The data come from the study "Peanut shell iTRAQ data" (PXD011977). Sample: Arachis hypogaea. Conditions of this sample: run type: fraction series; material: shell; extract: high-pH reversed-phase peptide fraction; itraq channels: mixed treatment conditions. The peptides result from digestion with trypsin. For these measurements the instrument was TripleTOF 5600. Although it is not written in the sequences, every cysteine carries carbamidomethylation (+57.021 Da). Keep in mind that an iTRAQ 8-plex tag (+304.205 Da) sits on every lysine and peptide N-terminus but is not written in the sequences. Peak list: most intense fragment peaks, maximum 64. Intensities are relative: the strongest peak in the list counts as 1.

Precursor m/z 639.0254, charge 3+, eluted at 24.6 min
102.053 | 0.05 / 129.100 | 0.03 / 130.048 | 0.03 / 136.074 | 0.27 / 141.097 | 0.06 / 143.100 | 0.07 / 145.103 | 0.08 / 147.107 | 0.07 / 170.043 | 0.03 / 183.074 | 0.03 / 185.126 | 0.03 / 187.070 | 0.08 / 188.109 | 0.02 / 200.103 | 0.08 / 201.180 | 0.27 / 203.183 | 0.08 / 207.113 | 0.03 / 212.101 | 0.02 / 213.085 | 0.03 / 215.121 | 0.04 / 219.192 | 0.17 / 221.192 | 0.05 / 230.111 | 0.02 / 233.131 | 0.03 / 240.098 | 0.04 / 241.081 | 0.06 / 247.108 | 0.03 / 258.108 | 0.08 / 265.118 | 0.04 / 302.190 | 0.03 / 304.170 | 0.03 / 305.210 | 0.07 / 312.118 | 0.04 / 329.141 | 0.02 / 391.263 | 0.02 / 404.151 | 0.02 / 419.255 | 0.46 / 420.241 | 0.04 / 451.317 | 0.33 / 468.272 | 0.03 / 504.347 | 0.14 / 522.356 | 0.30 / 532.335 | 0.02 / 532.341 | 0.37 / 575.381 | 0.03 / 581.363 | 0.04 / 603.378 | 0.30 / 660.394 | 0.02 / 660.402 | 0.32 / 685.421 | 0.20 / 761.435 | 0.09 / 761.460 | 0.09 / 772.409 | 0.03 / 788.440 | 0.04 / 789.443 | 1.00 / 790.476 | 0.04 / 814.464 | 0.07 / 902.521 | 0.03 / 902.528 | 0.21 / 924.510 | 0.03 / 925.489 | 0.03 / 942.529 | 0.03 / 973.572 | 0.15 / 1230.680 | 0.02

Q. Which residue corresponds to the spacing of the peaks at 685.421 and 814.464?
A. A difference of 129.043 is observed; it matches glutamate (E), residue mass 129.043.

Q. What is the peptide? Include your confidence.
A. NLAGEIAQEYAK
How sure: 0.99

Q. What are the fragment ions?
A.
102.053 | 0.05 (?) / 129.100 | 0.03 (?) / 130.048 | 0.03 (?) / 136.074 | 0.27 (imm(Y)) / 141.097 | 0.06 (?) / 143.100 | 0.07 (?) / 145.103 | 0.08 (?) / 147.107 | 0.07 (?) / 170.043 | 0.03 (?) / 183.074 | 0.03 (?) / 185.126 | 0.03 (?) / 187.070 | 0.08 (int. GE) / 188.109 | 0.02 (?) / 200.103 | 0.08 (int. AQ) / 201.180 | 0.27 (?) / 203.183 | 0.08 (?) / 207.113 | 0.03 (?) / 212.101 | 0.02 (?) / 213.085 | 0.03 (?) / 215.121 | 0.04 (?) / 219.192 | 0.17 (?) / 221.192 | 0.05 (?) / 230.111 | 0.02 (?) / 233.131 | 0.03 (?) / 240.098 | 0.04 (int. QE-18) / 241.081 | 0.06 (?) / 247.108 | 0.03 (?) / 258.108 | 0.08 (int. QE) / 265.118 | 0.04 (?) / 302.190 | 0.03 (?) / 304.170 | 0.03 (?) / 305.210 | 0.07 (?) / 312.118 | 0.04 (?) / 329.141 | 0.02 (?) / 391.263 | 0.02 (a1) / 404.151 | 0.02 (?) / 419.255 | 0.46 (b1) / 420.241 | 0.04 (?) / 451.317 | 0.33 (y1) / 468.272 | 0.03 (?) / 504.347 | 0.14 (a2) / 522.356 | 0.30 (y2) / 532.335 | 0.02 (?) / 532.341 | 0.37 (b2) / 575.381 | 0.03 (a3) / 581.363 | 0.04 (?) / 603.378 | 0.30 (b3) / 660.394 | 0.02 (?) / 660.402 | 0.32 (b4) / 685.421 | 0.20 (y3) / 761.435 | 0.09 (?) / 761.460 | 0.09 (?) / 772.409 | 0.03 (b5-17) / 788.440 | 0.04 (?) / 789.443 | 1.00 (b5) / 790.476 | 0.04 (?) / 814.464 | 0.07 (y4) / 902.521 | 0.03 (?) / 902.528 | 0.21 (b6) / 924.510 | 0.03 (y5-18) / 925.489 | 0.03 (y5-17) / 942.529 | 0.03 (y5) / 973.572 | 0.15 (b7) / 1230.680 | 0.02 (b9)

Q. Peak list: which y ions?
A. y1, y2, y3, y4 and y5.